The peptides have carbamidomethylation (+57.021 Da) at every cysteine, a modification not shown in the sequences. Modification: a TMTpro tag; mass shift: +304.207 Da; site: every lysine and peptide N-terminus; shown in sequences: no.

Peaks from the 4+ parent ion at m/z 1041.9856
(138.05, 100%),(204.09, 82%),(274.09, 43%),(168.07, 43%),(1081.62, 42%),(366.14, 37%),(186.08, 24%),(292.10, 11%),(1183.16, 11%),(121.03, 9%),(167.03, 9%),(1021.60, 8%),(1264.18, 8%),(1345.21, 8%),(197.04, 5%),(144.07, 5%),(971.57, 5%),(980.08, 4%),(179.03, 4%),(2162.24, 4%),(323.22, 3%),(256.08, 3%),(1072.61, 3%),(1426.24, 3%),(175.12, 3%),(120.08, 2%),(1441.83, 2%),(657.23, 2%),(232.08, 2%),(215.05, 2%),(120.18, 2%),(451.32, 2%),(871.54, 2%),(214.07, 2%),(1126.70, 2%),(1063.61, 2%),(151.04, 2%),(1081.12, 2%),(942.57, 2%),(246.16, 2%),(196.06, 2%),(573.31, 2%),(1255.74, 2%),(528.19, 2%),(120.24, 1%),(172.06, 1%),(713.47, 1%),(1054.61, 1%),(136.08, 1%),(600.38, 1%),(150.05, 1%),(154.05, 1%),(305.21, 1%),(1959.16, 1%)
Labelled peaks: HexNAc fragment = 138.05, HexNAc fragment = 144.07, HexNAc-2H2O = 168.07, y1 = 175.12, HexNAc-H2O = 186.08, HexNAc = 204.09, y2 = 246.16, NeuAc-H2O = 274.09, NeuAc = 292.10, whole tag = 305.21, HexHexNAc = 366.14, Hex2HexNAc = 528.19, y5 = 600.38, HexHexNAcNeuAc = 657.23, y6 = 713.47, y8 = 871.54, y9 = 942.57, Y0(2+) = 980.08, Y1(2+) = 1081.62, y11 = 1126.70, Y2(2+) = 1183.16, y12 = 1255.74, Y3(2+) = 1264.18, Y4(2+) = 1345.21, Y5(2+) = 1426.24, y14 = 1441.83, Y0 = 1959.16, Y1 = 2162.24
First choice: N(HexNAc4Hex5NeuAc2)VSVEALASALQLLAR isolated at M+1
Chance of being right: 0.90
Calculated mass: 4162.9210 Da
Backbone bonds with an ion: 9 of 15
Protein's organism: Homo sapiens
Measured neutral mass: 4163.913 Da (M+1 peak)

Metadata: The sample material stems from Homo sapiens. Proteolysis was carried out with trypsin. Data were collected with HCD fragmentation on Orbitrap Exploris 480.